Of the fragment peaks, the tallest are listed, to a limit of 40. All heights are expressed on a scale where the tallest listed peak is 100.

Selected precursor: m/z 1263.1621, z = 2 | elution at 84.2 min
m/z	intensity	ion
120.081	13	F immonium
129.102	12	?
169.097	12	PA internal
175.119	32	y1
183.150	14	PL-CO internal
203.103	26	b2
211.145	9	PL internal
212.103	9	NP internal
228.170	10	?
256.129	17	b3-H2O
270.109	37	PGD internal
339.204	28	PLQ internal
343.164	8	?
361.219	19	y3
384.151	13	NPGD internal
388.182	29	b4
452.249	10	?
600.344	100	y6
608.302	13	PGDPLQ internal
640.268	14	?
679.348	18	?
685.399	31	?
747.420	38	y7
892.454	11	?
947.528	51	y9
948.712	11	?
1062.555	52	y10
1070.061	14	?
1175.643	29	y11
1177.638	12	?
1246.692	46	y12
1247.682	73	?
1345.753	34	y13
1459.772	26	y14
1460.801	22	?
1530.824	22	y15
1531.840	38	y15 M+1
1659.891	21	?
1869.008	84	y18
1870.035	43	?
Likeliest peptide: TTANPGDPLQANVAIDSLFPAASVR - 0.99
Chemical formula: C110H177N31O37; Monoisotopic mass: 2524.2922 Da; Error: +6.9 ppm; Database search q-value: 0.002; Cleavage: one end was not made by the enzyme

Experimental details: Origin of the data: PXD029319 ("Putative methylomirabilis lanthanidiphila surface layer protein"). Taxonomy: Candidatus Methylomirabilis lanthanidiphila. Sample details: material: enriched S-layer patches from bioreactor enrichment culture; medium: nitrite mineral medium with methane; extract: S-layer enrichment (SDS boiling, ultracentrifugation). Proteolysis: trypsin. The measurements were made on Q Exactive.